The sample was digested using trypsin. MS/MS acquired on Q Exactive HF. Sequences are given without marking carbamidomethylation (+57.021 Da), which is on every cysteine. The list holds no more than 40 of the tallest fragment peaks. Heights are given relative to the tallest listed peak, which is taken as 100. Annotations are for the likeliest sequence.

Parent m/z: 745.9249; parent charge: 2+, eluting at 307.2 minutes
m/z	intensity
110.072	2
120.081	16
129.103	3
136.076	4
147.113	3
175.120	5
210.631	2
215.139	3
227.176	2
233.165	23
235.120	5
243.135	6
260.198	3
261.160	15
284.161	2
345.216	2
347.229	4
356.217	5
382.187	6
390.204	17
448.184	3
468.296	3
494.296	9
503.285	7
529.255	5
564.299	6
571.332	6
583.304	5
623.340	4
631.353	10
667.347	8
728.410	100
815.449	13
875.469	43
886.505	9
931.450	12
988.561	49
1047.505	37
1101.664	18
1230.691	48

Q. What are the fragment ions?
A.
147.113: y1 +K
260.198: y2 +L
347.229: y3 +S
494.296: y4 +F
631.353: y5 +H
728.410: y6 +P
875.469: y7 +F
988.561: y8 +L
1101.664: y9 +L
1230.691: y10 +E
261.160: b2 +FL
390.204: b3 +E
503.285: b4 +L
129.103: y1-H2O
233.165: a2
215.139: int. LE-CO
227.176: int. LL
235.120: int. PH
243.135: int. LE
356.217: int. LEL
382.187: int. FPH
529.255: int. FPHF
110.072: immonium H
120.081: immonium F

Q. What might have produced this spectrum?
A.
1) FLELLFPHFSLK (prob. 99%)

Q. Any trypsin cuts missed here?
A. There are none.